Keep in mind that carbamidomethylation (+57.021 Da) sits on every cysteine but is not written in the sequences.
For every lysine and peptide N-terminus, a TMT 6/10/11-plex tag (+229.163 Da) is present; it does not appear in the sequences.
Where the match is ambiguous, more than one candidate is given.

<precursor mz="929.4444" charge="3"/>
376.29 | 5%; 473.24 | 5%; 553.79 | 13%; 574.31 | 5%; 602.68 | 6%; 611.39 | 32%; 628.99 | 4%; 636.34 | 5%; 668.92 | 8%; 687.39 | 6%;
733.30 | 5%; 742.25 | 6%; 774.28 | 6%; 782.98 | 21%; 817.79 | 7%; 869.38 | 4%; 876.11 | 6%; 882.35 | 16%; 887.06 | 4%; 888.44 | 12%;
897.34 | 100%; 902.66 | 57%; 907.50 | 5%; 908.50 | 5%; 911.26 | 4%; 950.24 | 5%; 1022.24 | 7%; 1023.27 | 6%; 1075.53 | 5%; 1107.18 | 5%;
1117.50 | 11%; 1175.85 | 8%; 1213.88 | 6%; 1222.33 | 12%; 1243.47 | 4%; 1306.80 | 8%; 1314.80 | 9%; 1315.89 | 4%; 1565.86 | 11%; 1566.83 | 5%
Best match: ACLISLGYDVEN[+0.9840]DRQGEAEFNR
Confidence: strong, 90%
Modified residues: deamidation on N12
Chemical formula: C115[13C]4H185N32[15N]O42S
Mass error: -2.4 ppm
Matched intensity: 32%
From protein: Alpha-actinin-4 (ACTN4, O43707)
Location: 792-813
Residues the ladder does not order: C2-L3, S5-D9, R14-E17, A18-E19, F20-N21
Ions assigned: 636.34 y5 | 553.79 y9 2+ | 611.39 y10 2+ | 668.92 y11 2+ | 733.30 y12 2+ | 782.98 y13 2+ | 1243.47 y21 2+ | 574.31 b3 | 687.39 b4 | 1222.33 b9 | 1565.86 b12 | 1175.85 b19 2+ | 1306.80 b21 2+ | 869.38 b6-H2O | 1566.83 b12 isotope

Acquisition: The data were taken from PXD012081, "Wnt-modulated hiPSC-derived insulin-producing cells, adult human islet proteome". The sample was prepared from Homo sapiens. Sample details: run type: fraction series; material: hiPSC-derived pancreatic endocrine cells and adult pancreatic islets (mixed in TMT pool); extract: basic pH reversed-phase peptide fraction. The digestion used trypsin. Fragmentation: CID; instrument: Orbitrap Fusion. Fragments were measured at unit resolution, so match them within 0.5 m/z.